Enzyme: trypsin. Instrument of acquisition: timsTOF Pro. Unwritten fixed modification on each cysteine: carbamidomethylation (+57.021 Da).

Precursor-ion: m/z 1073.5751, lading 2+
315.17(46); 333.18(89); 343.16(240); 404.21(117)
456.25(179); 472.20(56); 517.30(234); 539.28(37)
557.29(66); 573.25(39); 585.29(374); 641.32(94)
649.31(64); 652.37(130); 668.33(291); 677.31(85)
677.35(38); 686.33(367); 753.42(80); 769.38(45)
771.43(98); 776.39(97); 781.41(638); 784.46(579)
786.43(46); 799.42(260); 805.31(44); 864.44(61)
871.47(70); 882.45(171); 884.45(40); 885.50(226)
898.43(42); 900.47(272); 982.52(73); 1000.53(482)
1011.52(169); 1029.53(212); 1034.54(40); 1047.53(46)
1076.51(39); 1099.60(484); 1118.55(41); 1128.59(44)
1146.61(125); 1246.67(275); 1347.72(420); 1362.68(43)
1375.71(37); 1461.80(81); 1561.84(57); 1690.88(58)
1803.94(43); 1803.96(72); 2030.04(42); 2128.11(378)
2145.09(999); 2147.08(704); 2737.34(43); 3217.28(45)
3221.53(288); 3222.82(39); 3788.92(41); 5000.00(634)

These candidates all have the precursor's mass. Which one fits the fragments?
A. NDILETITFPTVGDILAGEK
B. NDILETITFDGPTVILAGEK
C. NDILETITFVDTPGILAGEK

Option C, NDILETITFVDTPGILAGEK. Totals of matched b and y ions: 16 for A, 16 for B and 21 for C.

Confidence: 0.99
Explained peaks:
- a3, 315.17
- y3, 333.18
- b3, 343.16
- y4, 404.21
- b4, 456.25
- y5, 517.30
- a5, 557.29
- b5, 585.29
- b6-H2O, 668.33
- b6, 686.33
- a7, 771.43
- b7-H2O, 781.41
- y8, 784.46
- b7, 799.42
- b8-H2O, 882.45
- y9, 885.50
- b8, 900.47
- y10-H2O, 982.52
- y10, 1000.53
- b9-H2O, 1029.53
- b9, 1047.53
- y11, 1099.60
- b10-H2O, 1128.59
- b10, 1146.61
- y12, 1246.67
- y13, 1347.72
- b12, 1362.68
- y15, 1561.84
- y16, 1690.88
- y17, 1803.96